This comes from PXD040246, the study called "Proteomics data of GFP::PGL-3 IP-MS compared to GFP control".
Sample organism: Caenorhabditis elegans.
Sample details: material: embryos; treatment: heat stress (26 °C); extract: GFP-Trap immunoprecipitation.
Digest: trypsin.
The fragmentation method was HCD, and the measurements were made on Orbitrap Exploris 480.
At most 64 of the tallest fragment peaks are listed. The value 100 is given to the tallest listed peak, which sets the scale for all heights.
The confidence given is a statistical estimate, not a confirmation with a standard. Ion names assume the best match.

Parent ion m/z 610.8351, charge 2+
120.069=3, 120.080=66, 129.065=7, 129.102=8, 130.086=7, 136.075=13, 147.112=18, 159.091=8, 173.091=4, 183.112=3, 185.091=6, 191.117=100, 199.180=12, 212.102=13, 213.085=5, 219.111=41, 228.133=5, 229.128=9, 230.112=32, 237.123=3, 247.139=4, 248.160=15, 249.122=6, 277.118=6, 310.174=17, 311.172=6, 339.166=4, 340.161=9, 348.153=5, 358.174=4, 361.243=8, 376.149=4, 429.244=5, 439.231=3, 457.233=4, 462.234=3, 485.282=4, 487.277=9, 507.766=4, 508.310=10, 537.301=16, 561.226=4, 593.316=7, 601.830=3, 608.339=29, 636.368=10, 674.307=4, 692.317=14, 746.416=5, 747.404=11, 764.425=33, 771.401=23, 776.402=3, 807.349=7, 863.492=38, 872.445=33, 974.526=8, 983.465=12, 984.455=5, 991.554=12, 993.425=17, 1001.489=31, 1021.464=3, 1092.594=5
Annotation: 120.08 = Imm-F, 863.49 = y7, 764.43 = y6, 230.11 = b3, 147.11 = y1, 310.17 = y5-NH3++, 248.16 = y2, 212.10 = b3-H2O, 991.55 = y8, 747.40 = y6-NH3, 636.37 = y5, 508.31 = y4, 487.28 = y8-H2O++, 340.16 = b4-H2O, 129.10 = y1-H2O, 974.53 = y8-NH3, 361.24 = y3, 130.09 = y1-NH3, 129.07 = b2, 746.42 = y6-H2O, 429.24 = a5, 1092.59 = y9, 228.13 = internal QV, 173.09 = internal AT, 358.17 = b4, 457.23 = b5, 439.23 = b5-H2O, 601.83 = parent-H2O++
Plausible peptides:
1) GATQVQQFLTK, 99%
Modifications: none
Theoretical neutral mass: 1219.6561 Da
Mass error: -0.4 ppm
Share of listed intensity explained: 45%
Bond coverage: 9 of 10
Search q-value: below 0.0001
Protein: 2-hydroxyacyl-CoA lyase (hacl-1, Q17474)
Species: Caenorhabditis elegans
Residues the ladder does not order: G1-A2